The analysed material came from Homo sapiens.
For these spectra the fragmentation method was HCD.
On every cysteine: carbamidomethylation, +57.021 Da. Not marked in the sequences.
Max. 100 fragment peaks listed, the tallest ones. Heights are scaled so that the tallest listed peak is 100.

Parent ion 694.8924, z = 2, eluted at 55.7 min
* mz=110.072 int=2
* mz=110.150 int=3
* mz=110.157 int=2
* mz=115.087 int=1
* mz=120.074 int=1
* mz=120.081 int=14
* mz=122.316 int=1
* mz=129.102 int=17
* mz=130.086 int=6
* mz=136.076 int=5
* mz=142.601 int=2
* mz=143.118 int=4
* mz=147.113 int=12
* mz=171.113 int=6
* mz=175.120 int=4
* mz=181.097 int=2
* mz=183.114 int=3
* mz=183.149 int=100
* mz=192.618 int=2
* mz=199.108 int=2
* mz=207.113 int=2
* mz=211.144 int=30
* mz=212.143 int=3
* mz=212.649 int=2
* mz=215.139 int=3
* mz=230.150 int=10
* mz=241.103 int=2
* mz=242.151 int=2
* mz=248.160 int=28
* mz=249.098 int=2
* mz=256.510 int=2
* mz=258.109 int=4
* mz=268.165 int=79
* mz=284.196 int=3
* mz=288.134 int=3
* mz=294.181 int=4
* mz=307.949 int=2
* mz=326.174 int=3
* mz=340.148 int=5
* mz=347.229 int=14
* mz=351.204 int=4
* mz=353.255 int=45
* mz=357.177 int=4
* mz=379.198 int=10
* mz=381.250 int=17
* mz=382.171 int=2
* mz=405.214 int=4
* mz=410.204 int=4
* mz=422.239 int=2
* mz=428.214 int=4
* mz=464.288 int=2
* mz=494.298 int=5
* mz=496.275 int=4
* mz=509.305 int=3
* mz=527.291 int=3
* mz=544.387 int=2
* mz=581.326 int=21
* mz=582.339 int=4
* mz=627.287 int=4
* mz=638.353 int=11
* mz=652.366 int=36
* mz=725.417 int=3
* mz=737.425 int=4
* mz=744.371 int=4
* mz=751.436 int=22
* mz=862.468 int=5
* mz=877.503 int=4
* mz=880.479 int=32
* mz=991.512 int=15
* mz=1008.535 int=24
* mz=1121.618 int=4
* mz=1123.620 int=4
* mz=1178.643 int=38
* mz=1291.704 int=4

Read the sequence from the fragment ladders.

The precursor m/z of 694.8924 at charge 2+ translates to a neutral mass of 1387.770 Da.

y-ion ladder, read starting at the C-terminus, from H2O plus a proton (19.018):
y1 147.113: +128.095 = K
y2 248.160: +101.047 = T
y3 347.229: +99.069 = V
y4 494.298: +147.069 = F
y5 581.326: +87.028 = S
y6 652.366: +71.040 = A
y7 751.436: +99.070 = V
y8 880.479: +129.043 = E
y9 1008.535: +128.056 = Q
y10 1121.618: +113.083 = L/I
y11 1178.643: +57.025 = G
The gap from the last y ion to the whole peptide (MH+) is 210.13, which corresponds to a gap consistent with L/I + P

Series: b; read from: N-terminus; start: a proton (1.007):
b2 211.144: +210.137 = a gap consistent with L/I + P
b3 268.165: +57.021 = G
b4 381.250: +113.085 = L/I
b5 509.305: +128.055 = Q
b6 638.353: +129.048 = E
b7 737.425: +99.072 = V

That gives [gap 210.137]GLQEVASFVTK; these steps do not settle the rest. Read L as L or I.

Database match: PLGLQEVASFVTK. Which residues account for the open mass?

PL weighs 210.137, for the gap of 210.137.
Whole peptide: calculated 1387.771 Da, measured 1387.770.

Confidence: very high, 99%
Explained peaks: 120.081 Imm-F, 129.102 y1-H2O, 130.086 y1-NH3, 143.118 internal-LG-CO, 147.113 y1, 171.113 internal-LG, 183.149 a2, 211.144 b2, 230.150 y2-H2O, 242.151 internal-LQ, 248.160 y2, 258.109 internal-QE, 268.165 b3, 284.196 internal-LGL, 347.229 y3, 353.255 a4, 357.177 internal-QEV, 381.250 b4, 405.214 internal-VASF, 428.214 internal-GLQE, 494.298 y4, 509.305 b5, 581.326 y5, 638.353 b6, 652.366 y6, 737.425 b7, 751.436 y7, 862.468 y8-H2O, 880.479 y8, 991.512 y9-NH3, 1008.535 y9, 1121.618 y10, 1123.620 b11-H2O, 1178.643 y11